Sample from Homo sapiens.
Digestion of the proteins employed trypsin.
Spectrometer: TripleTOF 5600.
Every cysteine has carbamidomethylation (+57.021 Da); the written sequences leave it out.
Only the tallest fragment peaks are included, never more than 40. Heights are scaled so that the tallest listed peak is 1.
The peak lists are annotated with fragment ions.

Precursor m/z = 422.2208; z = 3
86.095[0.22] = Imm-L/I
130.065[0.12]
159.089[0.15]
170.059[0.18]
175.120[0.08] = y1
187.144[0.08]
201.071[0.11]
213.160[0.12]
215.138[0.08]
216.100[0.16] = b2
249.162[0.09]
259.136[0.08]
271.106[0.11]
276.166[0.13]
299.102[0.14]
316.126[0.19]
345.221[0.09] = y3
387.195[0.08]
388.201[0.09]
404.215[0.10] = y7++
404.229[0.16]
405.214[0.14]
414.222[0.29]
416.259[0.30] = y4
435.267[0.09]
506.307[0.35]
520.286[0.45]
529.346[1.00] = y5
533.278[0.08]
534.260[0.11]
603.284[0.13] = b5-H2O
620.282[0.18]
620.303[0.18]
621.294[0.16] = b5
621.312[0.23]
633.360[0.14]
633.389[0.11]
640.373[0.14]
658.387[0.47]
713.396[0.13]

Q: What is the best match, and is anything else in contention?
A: QSLEYDLAVAR
Chance of being right: 0.99

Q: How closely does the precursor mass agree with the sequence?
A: The m/z calculates to 422.2226, so the error is -4.2 ppm.

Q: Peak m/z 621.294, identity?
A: m/z 621.294 is labelled b5, which refers to the first 5 residues (QSLEY), charge 1+.

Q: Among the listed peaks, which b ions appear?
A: b2 and b5.

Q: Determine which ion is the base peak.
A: m/z: 529.346 | Ion: y5 | Description: the last 5 residues (LAVAR), charge 1+